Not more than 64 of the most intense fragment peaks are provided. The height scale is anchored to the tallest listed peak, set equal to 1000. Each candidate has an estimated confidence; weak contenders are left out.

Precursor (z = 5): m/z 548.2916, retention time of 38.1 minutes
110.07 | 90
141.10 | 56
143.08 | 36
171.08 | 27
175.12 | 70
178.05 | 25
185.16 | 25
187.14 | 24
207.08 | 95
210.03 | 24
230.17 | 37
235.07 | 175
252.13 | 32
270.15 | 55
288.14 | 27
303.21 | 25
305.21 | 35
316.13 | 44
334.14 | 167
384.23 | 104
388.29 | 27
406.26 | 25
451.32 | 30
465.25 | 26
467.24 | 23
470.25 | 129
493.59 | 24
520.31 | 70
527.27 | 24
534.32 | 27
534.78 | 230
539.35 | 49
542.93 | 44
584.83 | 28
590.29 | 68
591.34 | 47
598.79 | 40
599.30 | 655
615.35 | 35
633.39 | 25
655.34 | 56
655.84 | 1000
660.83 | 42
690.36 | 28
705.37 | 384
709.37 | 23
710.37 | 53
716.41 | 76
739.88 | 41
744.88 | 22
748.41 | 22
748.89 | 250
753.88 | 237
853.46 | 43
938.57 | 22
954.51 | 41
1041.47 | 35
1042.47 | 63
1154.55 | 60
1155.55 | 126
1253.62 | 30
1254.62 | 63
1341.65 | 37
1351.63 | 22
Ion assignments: Imm-H 110.07; y1 175.12; ATP-H2O internal 252.13; ATP internal 270.15; whole tag 305.21; b1 406.26; y20^5 467.24; b2 520.31; y10++ 584.83; b3 591.34; y5 615.35; y12-H2O++ 705.37; y6 716.41; y7 853.46; y8 954.51
Suggested sequence: (tmtpro)-TNATPRHNNC(cam)VTLTHTNQVVR [secure, 99%]
Formula: C107[13C]7H190N38[15N]2O36S; Monoisotopic mass: 2736.4163 Da; Matched intensity: 19%; Cleavages seen: 9 of 20; Protein match: von Willebrand factor A domain-containing protein 8 (Vwa8, Q8CC88); Species: Mus musculus; Precursor neutral mass: 2736.422 Da; Order taken from the database: T4-V11, T12-L13, N17-V20

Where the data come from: The study covers Acyrthosiphon pisum and Mus musculus. The enzyme used for digestion was trypsin. Peptides were fragmented with HCD.